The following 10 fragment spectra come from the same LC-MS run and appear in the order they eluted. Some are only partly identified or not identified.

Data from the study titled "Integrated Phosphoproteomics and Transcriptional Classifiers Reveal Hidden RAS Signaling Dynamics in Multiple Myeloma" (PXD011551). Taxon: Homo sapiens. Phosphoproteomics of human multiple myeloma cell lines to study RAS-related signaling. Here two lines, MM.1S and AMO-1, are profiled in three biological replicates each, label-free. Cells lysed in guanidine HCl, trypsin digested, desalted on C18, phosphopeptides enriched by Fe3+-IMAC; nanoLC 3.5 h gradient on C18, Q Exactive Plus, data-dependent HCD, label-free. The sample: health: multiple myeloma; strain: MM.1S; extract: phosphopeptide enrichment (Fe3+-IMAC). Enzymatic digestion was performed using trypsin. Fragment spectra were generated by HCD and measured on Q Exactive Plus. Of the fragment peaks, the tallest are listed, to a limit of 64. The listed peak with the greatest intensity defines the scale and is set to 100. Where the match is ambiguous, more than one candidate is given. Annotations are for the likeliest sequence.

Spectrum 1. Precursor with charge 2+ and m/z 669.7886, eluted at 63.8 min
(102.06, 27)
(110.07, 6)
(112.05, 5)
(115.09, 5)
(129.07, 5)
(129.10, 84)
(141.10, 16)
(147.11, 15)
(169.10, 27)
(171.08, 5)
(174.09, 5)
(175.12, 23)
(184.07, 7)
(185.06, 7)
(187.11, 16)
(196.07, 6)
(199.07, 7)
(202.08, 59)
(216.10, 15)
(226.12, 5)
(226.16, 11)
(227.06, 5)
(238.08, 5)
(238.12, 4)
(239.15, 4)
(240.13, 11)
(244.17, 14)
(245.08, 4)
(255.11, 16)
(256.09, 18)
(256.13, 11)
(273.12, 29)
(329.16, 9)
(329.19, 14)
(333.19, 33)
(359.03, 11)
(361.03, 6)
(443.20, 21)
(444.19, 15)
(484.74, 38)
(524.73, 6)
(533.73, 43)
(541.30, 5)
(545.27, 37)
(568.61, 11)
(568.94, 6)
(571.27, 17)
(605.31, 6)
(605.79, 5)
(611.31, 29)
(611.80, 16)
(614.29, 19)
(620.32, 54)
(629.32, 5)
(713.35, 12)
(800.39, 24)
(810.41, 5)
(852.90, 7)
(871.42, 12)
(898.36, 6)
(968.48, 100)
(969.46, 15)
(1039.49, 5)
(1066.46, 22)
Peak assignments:
y1: 175.12
y3: 333.19
y5: 545.27
y8: 898.36
y10: 1066.46
y10²⁺: 533.73
b2: 202.08
b3: 273.12
y6-H3PO4: 614.29
y7-H3PO4: 713.35
y8-H3PO4: 800.39
y9-H3PO4: 871.42
y10-H3PO4: 968.48
y10-H3PO4²⁺: 484.74
y10-H2O²⁺: 524.73
b2-H2O: 184.07
b2-NH3: 185.06
b3-H2O: 255.11
b3-NH3: 256.09
a2: 174.09
internal AP-CO: 141.10
internal AP: 169.10
internal SV: 187.11
internal SAP-H2O: 238.12
internal APA: 240.13
internal SAP: 256.13
Candidates, best first:
1. NSAPASVS(ph)PDGTR - high

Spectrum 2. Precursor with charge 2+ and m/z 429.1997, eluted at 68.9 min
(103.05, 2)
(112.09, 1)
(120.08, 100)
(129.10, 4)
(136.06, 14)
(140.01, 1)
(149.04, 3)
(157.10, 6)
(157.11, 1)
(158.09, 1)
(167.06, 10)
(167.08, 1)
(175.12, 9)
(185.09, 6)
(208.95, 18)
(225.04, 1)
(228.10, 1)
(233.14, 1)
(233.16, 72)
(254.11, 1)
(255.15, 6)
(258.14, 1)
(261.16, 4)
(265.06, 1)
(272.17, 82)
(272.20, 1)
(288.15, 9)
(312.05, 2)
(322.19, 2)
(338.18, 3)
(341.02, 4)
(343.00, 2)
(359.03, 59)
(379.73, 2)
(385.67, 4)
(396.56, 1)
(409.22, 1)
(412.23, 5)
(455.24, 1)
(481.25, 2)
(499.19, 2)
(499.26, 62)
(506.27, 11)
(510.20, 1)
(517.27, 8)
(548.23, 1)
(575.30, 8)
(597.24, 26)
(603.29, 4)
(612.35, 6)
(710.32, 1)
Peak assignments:
y1: 175.12
y2: 272.17
y4: 510.20
y5: 597.24
y6: 710.32
b2: 261.16
y1-H2O: 157.11
y1-NH3: 158.09
y2-NH3: 255.15
y4-H3PO4: 412.23
y5-H3PO4: 499.26
y6-H3PO4: 612.35
a2: 233.16
internal ISG: 258.14
immonium R-NH3: 112.09
immonium F: 120.08
Candidates, best first:
1. FISGT(ph)PR - fairly high
2. FIS(ph)GTPR - very low
The peaks do not settle the modification site.

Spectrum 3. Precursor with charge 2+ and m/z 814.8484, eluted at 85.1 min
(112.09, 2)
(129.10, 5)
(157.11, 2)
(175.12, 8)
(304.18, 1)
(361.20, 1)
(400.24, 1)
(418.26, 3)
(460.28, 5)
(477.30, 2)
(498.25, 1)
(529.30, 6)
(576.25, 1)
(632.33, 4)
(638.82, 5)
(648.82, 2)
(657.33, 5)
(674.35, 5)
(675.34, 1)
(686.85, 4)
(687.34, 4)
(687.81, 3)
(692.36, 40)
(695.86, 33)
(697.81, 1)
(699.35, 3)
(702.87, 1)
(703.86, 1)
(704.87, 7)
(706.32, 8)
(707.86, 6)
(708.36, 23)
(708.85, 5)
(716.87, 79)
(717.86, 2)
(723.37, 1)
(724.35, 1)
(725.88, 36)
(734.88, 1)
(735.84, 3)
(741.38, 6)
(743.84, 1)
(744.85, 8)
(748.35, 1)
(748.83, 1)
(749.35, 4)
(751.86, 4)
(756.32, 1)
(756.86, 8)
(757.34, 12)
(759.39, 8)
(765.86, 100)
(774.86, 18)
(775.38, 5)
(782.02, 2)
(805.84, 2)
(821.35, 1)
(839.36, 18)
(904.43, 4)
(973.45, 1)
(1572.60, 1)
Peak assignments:
y1: 175.12
y2: 361.20
y3: 498.25
y5: 692.36
b2: 304.18
b3: 460.28
b5: 756.32
y1-H2O: 157.11
y5-NH3: 675.34
b4-H3PO4: 529.30
b6-H3PO4: 839.36
parent-H3PO4²⁺: 765.86
parent-H2O²⁺: 805.84
immonium R-NH3: 112.09
Candidates, best first:
1. FRRS(ph)ET(ph)PPHWR - high

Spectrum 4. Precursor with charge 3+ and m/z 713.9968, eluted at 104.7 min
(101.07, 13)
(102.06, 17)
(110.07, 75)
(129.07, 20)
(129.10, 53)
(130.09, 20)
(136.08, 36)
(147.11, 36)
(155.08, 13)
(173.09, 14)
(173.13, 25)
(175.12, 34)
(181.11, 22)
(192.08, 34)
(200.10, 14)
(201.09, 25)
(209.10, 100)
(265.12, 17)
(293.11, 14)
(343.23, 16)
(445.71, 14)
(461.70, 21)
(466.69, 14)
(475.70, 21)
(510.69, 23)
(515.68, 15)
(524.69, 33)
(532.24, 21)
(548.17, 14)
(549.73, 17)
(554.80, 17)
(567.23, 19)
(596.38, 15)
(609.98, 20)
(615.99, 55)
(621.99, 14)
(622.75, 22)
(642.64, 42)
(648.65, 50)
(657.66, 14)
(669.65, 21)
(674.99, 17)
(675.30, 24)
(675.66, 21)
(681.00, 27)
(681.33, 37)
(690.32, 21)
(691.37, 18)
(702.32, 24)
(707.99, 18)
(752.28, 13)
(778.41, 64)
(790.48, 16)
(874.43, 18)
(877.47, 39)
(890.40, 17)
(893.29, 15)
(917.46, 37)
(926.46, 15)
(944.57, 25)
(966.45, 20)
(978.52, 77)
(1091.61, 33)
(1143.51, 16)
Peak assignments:
y1: 147.11
y6: 596.38
y8: 790.48
y10: 944.57
y18²⁺: 966.45
y19³⁺: 690.32
b2: 209.10
y1-H2O: 129.10
y1-NH3: 130.09
y18-H3PO4²⁺: 917.46
b10-H3PO4²⁺: 549.73
a2: 181.11
parent-H3PO4³⁺: 681.33
immonium Q: 101.07
immonium H: 110.07
Candidates, best first:
1. AHGC(cam)FQDGRS(ph)PGPPPPVGVK - fairly high

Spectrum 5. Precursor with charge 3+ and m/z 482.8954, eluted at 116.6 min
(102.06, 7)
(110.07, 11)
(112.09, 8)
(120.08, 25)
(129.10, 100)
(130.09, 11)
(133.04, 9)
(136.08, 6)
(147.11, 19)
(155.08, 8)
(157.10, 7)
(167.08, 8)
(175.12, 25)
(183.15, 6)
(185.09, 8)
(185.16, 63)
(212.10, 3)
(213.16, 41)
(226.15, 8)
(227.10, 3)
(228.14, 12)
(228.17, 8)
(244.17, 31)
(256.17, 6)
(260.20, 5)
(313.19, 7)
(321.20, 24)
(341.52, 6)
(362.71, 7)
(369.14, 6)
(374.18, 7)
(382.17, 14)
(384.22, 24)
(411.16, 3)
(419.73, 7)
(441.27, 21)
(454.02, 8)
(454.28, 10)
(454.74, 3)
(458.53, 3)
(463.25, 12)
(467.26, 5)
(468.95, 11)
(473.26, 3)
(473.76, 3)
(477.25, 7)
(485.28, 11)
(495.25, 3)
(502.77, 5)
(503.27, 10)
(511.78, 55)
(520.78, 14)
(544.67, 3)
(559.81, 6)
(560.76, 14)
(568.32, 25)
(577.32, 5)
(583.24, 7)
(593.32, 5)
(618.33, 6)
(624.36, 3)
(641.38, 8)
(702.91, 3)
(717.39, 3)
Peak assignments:
y1: 147.11
y2: 244.17
y3: 411.16
y5: 583.24
b2: 228.17
b6: 717.39
y1-H2O: 129.10
y1-NH3: 130.09
y2-H2O: 226.15
y3-H3PO4: 313.19
y3-H3PO4²⁺: 157.10
y4-H3PO4: 384.22
y5-H3PO4: 485.28
immonium F: 120.08
Candidates, best first:
1. VKLNFDM(ox)TAS(ph)PK - high

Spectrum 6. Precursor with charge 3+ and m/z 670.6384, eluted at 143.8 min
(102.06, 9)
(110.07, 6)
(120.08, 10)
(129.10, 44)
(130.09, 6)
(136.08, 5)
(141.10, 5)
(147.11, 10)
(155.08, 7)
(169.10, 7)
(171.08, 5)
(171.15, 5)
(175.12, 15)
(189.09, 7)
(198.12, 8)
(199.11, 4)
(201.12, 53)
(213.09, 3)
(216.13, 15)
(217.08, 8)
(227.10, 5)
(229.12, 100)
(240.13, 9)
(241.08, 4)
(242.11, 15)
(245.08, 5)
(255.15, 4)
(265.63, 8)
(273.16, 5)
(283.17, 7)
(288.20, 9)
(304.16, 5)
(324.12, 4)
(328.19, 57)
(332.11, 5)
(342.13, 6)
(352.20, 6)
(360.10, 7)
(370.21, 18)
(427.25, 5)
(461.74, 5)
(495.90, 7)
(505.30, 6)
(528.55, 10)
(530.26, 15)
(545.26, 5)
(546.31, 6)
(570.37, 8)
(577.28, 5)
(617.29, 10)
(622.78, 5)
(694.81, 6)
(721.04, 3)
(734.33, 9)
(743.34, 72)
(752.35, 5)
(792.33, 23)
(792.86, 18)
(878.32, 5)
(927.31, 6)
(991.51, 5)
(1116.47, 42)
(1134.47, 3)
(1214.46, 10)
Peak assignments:
y1: 175.12
y2: 288.20
y4: 577.28
y10: 1214.46
y14²⁺: 792.33
b2: 229.12
b3: 328.19
b4: 427.25
y10-H3PO4: 1116.47
y11-H3PO4²⁺: 622.78
y13-H3PO4²⁺: 694.81
y14-H3PO4²⁺: 743.34
a2: 201.12
internal PG: 155.08
internal SK-H2O: 198.12
internal SK: 216.13
internal PGS: 242.11
internal GSK-H2O: 255.15
internal GSK: 273.16
internal PGSK: 370.21
immonium E: 102.06
Candidates, best first:
1. DLVVPGSKPSGNDS(ph)C(cam)ELR - medium
2. DLVVPGSKPS(ph)GNDSC(cam)ELR - very low
The peaks do not settle the modification site.

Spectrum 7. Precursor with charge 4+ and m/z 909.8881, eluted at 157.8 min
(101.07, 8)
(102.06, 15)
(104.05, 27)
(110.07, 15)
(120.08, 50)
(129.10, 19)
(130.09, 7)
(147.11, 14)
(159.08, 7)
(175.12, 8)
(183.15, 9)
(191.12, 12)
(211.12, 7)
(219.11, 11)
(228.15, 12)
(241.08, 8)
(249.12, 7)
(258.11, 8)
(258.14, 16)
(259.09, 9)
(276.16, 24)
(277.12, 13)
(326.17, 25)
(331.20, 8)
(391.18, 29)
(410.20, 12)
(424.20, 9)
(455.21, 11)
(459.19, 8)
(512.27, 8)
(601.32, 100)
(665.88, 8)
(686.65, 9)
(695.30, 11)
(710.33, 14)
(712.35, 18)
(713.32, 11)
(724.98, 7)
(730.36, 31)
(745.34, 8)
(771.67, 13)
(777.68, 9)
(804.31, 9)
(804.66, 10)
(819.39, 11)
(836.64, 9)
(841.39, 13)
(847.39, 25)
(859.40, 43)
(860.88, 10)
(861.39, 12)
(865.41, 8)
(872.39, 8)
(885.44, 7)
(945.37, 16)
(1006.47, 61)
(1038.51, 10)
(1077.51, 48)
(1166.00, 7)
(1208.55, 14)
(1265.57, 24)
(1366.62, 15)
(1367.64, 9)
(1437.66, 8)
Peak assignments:
y1: 147.11
y2: 276.16
y3: 391.18
y5: 601.32
y6: 730.36
y7: 859.40
y8: 1006.47
y9: 1077.51
y10: 1208.55
y11: 1265.57
y12: 1366.62
y13: 1437.66
b2: 228.15
b4: 512.27
b7: 945.37
y1-H2O: 129.10
y1-NH3: 130.09
y2-H2O: 258.14
y6-H2O: 712.35
y7-H2O: 841.39
b2-NH3: 211.12
b6-H3PO4: 710.33
b7-H3PO4: 847.39
b7-H3PO4²⁺: 424.20
b21-H3PO4²⁺: 1166.00
internal TG: 159.08
internal AF-CO: 191.12
internal AF: 219.11
internal EE-H2O: 241.08
internal FE-CO: 249.12
internal QE: 258.11
internal EE: 259.09
internal FE: 277.12
internal PID: 326.17
internal EPID: 455.21
immonium Q: 101.07
immonium E: 102.06
immonium M: 104.05
immonium H: 110.07
immonium F: 120.08
Candidates, best first:
1. ARHFS(ph)EHPSTS(ph)KMNAQETATGMAFEEPIDEK - low
2. ARHFS(ph)EHPS(ph)TSKMNAQETATGMAFEEPIDEK - low
3. ARHFS(ph)EHPST(ph)SKMNAQETATGMAFEEPIDEK - very low
The peaks do not settle the modification site.

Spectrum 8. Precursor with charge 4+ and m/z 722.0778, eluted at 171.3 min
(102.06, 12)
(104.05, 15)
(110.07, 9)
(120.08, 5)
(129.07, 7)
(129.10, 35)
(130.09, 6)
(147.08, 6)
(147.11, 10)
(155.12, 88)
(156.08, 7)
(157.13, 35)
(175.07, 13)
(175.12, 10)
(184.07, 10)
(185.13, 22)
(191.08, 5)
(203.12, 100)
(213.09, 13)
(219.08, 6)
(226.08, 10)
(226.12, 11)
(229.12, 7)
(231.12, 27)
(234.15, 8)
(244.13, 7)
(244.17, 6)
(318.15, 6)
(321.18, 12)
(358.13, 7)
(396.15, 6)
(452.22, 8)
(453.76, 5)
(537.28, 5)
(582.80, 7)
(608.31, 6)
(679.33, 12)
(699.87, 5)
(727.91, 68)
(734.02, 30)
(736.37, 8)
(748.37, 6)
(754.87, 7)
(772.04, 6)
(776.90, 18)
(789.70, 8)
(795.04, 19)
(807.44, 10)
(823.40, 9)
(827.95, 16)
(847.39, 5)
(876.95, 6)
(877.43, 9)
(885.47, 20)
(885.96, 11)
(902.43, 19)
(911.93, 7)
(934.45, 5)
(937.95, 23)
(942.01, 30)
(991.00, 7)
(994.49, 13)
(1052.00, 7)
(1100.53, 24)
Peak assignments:
y1: 147.11
y2: 234.15
y3: 321.18
y4: 452.22
y7: 807.44
y8²⁺: 453.76
y10²⁺: 582.80
y14²⁺: 754.87
y15²⁺: 823.40
y17²⁺: 902.43
y18²⁺: 937.95
y19²⁺: 994.49
y20²⁺: 1052.00
y21²⁺: 1100.53
y21³⁺: 734.02
y22³⁺: 772.04
b2: 231.12
b3: 318.15
y1-H2O: 129.10
y1-NH3: 130.09
a2: 203.12
immonium E: 102.06
immonium M: 104.05
immonium H: 110.07
Candidates, best first:
1. VMSS(ph)SNPDLAGTHSAADEEVKNIMSSK - low
2. VMSSS(ph)NPDLAGTHSAADEEVKNIMSSK - very low
3. VMS(ph)SSNPDLAGTHSAADEEVKNIMSSK - very low
The peaks do not settle the modification site.

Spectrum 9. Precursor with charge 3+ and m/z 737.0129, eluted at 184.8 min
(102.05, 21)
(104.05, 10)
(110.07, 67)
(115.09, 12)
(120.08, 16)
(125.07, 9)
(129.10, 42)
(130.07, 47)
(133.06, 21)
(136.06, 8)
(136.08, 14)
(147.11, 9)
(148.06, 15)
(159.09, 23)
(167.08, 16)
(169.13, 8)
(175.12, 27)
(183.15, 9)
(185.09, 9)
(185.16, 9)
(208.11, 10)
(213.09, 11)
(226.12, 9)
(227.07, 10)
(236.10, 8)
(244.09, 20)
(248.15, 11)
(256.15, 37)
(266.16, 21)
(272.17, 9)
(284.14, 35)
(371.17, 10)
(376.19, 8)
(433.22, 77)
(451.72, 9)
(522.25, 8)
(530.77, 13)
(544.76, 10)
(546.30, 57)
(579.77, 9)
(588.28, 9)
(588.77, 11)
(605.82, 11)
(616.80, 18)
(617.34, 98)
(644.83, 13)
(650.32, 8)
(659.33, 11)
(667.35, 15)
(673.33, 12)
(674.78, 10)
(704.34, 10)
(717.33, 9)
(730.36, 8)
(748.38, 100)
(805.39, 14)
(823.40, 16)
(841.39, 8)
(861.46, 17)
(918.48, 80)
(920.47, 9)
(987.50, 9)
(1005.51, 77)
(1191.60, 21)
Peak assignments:
y1: 175.12
y3: 376.19
y4: 433.22
y5: 546.30
y6: 617.34
y7: 748.38
y8: 861.46
y9: 918.48
y10: 1005.51
y11: 1191.60
y12²⁺: 644.83
b2: 266.16
b6: 667.35
b12²⁺: 674.78
y4-H2O²⁺: 208.11
b2-H2O: 248.15
b2-NH3²⁺: 125.07
b6-NH3: 650.32
b8-H3PO4: 823.40
internal PW-CO: 256.15
internal PW: 284.14
internal PWS: 371.17
immonium M: 104.05
immonium H: 110.07
immonium W: 159.09
Candidates, best first:
1. HKSSLNSS(ph)PWSGLMALGNSR - low
2. HKSSLNS(ph)SPWSGLMALGNSR - very low
The peaks do not settle the modification site.

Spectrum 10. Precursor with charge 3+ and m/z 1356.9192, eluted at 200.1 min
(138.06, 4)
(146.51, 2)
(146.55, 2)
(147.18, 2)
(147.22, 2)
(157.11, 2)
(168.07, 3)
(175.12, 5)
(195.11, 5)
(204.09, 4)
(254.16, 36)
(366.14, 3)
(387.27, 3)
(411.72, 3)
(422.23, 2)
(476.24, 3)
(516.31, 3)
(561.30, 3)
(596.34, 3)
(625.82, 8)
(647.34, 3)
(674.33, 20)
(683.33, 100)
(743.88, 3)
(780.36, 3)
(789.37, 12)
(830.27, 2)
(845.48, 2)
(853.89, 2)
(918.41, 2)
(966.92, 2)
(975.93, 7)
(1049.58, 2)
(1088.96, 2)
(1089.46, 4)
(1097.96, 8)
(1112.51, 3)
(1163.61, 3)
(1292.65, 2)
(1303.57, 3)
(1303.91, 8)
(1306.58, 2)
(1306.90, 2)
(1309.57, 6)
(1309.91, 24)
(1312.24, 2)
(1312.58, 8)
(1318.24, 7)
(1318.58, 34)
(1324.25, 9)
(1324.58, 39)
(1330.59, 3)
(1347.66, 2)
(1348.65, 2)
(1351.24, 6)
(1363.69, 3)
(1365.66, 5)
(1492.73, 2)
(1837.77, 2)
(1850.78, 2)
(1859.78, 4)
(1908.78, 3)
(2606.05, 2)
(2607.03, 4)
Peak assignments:
y1: 175.12
y3: 387.27
y4: 516.31
y7: 845.48
y9: 1049.58
y10: 1163.61
y11: 1292.65
y12: 1363.69
y13: 1492.73
y22: 2607.03
b2: 254.16
b4: 596.34
b6²⁺: 411.72
b7²⁺: 476.24
b9²⁺: 561.30
b10²⁺: 625.82
b11: 1365.66
b11²⁺: 683.33
b13²⁺: 789.37
b14²⁺: 853.89
b15²⁺: 918.41
b16²⁺: 975.93
b18²⁺: 1097.96
y1-H2O: 157.11
y23-H3PO4²⁺: 1303.57
b3-H2O: 422.23
b11-H2O: 1347.66
b11-H2O²⁺: 674.33
b13-H2O²⁺: 780.36
b16-H2O²⁺: 966.92
b18-H2O²⁺: 1088.96
b18-NH3²⁺: 1089.46
parent-H3PO4³⁺: 1324.25
parent-NH3³⁺: 1351.24
parent-H3PO4³⁺+i: 1324.58
Candidates, best first:
1. RPWRPEEAVEDPDEEDEDNTS(ph)EAENGFSLEEVLR - medium
2. RPWRPEEAVEDPDEEDEDNT(ph)SEAENGFSLEEVLR - very low
The peaks do not settle the modification site.